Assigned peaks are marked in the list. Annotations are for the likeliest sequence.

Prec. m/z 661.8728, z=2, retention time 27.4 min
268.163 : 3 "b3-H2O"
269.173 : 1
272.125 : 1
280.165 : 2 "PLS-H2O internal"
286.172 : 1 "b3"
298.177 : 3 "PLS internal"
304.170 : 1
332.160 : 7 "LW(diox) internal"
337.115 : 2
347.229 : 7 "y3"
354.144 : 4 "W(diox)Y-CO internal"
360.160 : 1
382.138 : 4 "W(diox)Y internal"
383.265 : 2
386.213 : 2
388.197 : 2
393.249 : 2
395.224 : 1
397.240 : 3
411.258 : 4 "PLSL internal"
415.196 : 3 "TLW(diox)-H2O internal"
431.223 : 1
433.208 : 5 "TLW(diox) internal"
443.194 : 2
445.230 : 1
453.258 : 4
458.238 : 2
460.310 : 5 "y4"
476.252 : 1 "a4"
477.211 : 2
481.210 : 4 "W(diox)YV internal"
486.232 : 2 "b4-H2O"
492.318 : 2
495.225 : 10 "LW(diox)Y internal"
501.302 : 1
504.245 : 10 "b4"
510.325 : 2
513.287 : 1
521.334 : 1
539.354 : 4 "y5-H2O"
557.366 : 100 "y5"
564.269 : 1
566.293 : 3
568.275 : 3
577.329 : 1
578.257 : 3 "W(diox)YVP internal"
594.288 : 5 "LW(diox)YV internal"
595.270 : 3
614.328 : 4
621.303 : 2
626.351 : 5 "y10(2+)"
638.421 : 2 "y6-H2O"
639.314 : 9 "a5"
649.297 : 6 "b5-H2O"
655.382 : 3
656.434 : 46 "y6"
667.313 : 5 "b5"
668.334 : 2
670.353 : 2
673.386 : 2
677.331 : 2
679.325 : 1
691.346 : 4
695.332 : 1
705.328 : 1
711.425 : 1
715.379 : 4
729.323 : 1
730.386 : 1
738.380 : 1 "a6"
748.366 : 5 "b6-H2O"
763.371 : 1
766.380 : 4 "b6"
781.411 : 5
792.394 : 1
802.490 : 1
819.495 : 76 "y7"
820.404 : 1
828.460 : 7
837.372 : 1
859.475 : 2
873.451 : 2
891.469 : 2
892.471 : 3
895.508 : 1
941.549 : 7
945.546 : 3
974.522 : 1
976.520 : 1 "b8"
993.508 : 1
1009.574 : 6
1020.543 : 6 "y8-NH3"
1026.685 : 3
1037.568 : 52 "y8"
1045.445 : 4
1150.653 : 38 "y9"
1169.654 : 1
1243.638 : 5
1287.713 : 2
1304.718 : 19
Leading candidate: ATLW(diox)YVPLSLK (probable)
Monoisotopic mass: 1321.7282 Da | Precursor error: +2.2 ppm | Matched intensity: 73% | Cleavages seen: 8 of 10 | Species: Mus musculus | Residues the ladder does not order: S9-K11

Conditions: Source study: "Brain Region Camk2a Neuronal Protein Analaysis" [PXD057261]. Taxon: Mus musculus. Conditions of this sample: extract: BONCAT-labelled protein enrichment (DBCO beads). Digested with trypsin. Instrument | timsTOF Pro.